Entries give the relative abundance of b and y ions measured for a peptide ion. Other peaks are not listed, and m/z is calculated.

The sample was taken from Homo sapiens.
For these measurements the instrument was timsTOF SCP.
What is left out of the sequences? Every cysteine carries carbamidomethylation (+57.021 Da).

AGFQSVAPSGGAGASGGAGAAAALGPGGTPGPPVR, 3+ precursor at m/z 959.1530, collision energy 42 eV
m/z: 404.193 Int.: 68 = b4
m/z: 491.225 Int.: 74 = b5
m/z: 496.270 Int.: 58 = y11++
m/z: 552.812 Int.: 76 = y12++
m/z: 590.293 Int.: 68 = b6
m/z: 622.367 Int.: 98 = y6
m/z: 661.330 Int.: 100 = b7
m/z: 723.415 Int.: 29 = y7
m/z: 758.383 Int.: 24 = b8
m/z: 845.415 Int.: 26 = b9
m/z: 934.510 Int.: 55 = y10
m/z: 959.000 Int.: 93 = y24++
m/z: 991.532 Int.: 41 = y11
m/z: 1030.495 Int.: 61 = b12
m/z: 1104.616 Int.: 36 = y12
m/z: 1175.653 Int.: 41 = y13

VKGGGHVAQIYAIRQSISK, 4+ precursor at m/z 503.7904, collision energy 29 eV
m/z: 234.145 Int.: 67 = y2
m/z: 268.651 Int.: 41 = b6++
m/z: 347.229 Int.: 16 = y3
m/z: 399.235 Int.: 63 = b5
m/z: 434.261 Int.: 47 = y4
m/z: 533.306 Int.: 77 = y9++
m/z: 536.294 Int.: 100 = b6
m/z: 562.320 Int.: 46 = y5
m/z: 589.848 Int.: 47 = y10++
m/z: 635.362 Int.: 28 = b7
m/z: 689.396 Int.: 35 = y12++
m/z: 718.421 Int.: 50 = y6
m/z: 738.930 Int.: 37 = y13++
m/z: 833.463 Int.: 41 = b16++
m/z: 902.542 Int.: 56 = y8
m/z: 1065.605 Int.: 37 = y9

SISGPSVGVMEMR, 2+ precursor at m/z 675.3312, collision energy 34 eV
m/z: 288.155 Int.: 12 = b3
m/z: 306.159 Int.: 100 = y2
m/z: 345.177 Int.: 25 = b4
m/z: 435.202 Int.: 19 = y3
m/z: 529.262 Int.: 21 = b6
m/z: 566.242 Int.: 28 = y4
m/z: 628.330 Int.: 12 = b7
m/z: 665.311 Int.: 35 = y5
m/z: 685.352 Int.: 12 = b8
m/z: 722.332 Int.: 60 = y6
m/z: 784.420 Int.: 22 = b9
m/z: 821.401 Int.: 6 = y7
m/z: 908.433 Int.: 22 = y8
m/z: 915.460 Int.: 17 = b10
m/z: 1005.486 Int.: 10 = y9
m/z: 1062.507 Int.: 23 = y10
m/z: 1149.539 Int.: 24 = y11

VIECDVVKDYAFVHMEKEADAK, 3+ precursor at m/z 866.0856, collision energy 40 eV
m/z: 218.150 Int.: 88 = y2
m/z: 342.202 Int.: 85 = b3
m/z: 404.214 Int.: 41 = y4
m/z: 502.233 Int.: 25 = b4
m/z: 529.750 Int.: 100 = y9++
m/z: 529.763 Int.: 67 = b9++
m/z: 533.257 Int.: 49 = y5
m/z: 579.285 Int.: 80 = y10++
m/z: 617.260 Int.: 67 = b5
m/z: 652.819 Int.: 58 = y11++
m/z: 716.328 Int.: 25 = b6
m/z: 769.869 Int.: 95 = y13++
m/z: 769.882 Int.: 59 = b13++
m/z: 790.394 Int.: 47 = y7
m/z: 815.397 Int.: 58 = b7
m/z: 921.435 Int.: 46 = y8
m/z: 968.453 Int.: 25 = b16++
m/z: 1032.500 Int.: 65 = b17++
m/z: 1058.494 Int.: 21 = y9
m/z: 1058.519 Int.: 38 = b9
m/z: 1157.562 Int.: 18 = y10

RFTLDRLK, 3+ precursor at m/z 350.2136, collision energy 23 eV
m/z: 304.177 Int.: 100 = b2
m/z: 416.298 Int.: 62 = y3
m/z: 451.764 Int.: 69 = b7++
m/z: 531.325 Int.: 67 = y4
m/z: 892.525 Int.: 42 = y7

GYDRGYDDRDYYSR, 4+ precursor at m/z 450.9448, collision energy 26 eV
m/z: 262.151 Int.: 8 = y2
m/z: 414.170 Int.: 15 = b7++
m/z: 425.214 Int.: 12 = y3
m/z: 430.206 Int.: 15 = y6++
m/z: 487.720 Int.: 100 = y7++
m/z: 492.220 Int.: 12 = b4
m/z: 545.233 Int.: 27 = y8++
m/z: 549.242 Int.: 19 = b5
m/z: 588.278 Int.: 11 = y4
m/z: 607.247 Int.: 29 = b10++
m/z: 626.765 Int.: 14 = y9++
m/z: 655.276 Int.: 22 = y10++
m/z: 688.779 Int.: 6 = b11++
m/z: 703.305 Int.: 12 = y5
m/z: 770.310 Int.: 10 = b12++
m/z: 974.433 Int.: 2 = y7

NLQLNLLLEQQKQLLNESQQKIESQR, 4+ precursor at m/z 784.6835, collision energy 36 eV
m/z: 228.134 Int.: 67 = b2
m/z: 303.178 Int.: 33 = y2
m/z: 356.193 Int.: 100 = b3
m/z: 390.210 Int.: 53 = y3
m/z: 469.277 Int.: 75 = b4
m/z: 519.252 Int.: 38 = y4
m/z: 552.294 Int.: 78 = y9++
m/z: 583.320 Int.: 7 = b5
m/z: 632.336 Int.: 22 = y5
m/z: 696.404 Int.: 47 = b6
m/z: 730.379 Int.: 66 = y12++
m/z: 760.431 Int.: 33 = y6
m/z: 786.921 Int.: 29 = y13++
m/z: 809.488 Int.: 8 = b7
m/z: 850.950 Int.: 66 = y14++
m/z: 888.490 Int.: 38 = y7
m/z: 914.997 Int.: 22 = y15++
m/z: 952.552 Int.: 30 = b16++
m/z: 979.027 Int.: 17 = y16++
m/z: 1016.548 Int.: 24 = y8
m/z: 1103.580 Int.: 28 = y9

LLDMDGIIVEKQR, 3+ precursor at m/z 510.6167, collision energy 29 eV
m/z: 303.178 Int.: 44 = y2
m/z: 342.202 Int.: 19 = b3
m/z: 386.737 Int.: 40 = y6++
m/z: 431.272 Int.: 100 = y3
m/z: 471.790 Int.: 53 = y8++
m/z: 529.304 Int.: 14 = y9++
m/z: 560.315 Int.: 71 = y4
m/z: 594.824 Int.: 44 = y10++
m/z: 652.337 Int.: 36 = y11++
m/z: 659.383 Int.: 68 = y5
m/z: 708.879 Int.: 55 = y12++
m/z: 772.468 Int.: 75 = y6
m/z: 942.573 Int.: 35 = y8
m/z: 1057.600 Int.: 16 = y9

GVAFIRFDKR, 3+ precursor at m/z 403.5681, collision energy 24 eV
m/z: 228.134 Int.: 9 = b3
m/z: 303.214 Int.: 100 = y2
m/z: 417.751 Int.: 74 = y6++
m/z: 488.287 Int.: 77 = b5
m/z: 491.285 Int.: 41 = y7++
m/z: 526.804 Int.: 50 = y8++
m/z: 565.309 Int.: 25 = y4
m/z: 721.410 Int.: 49 = y5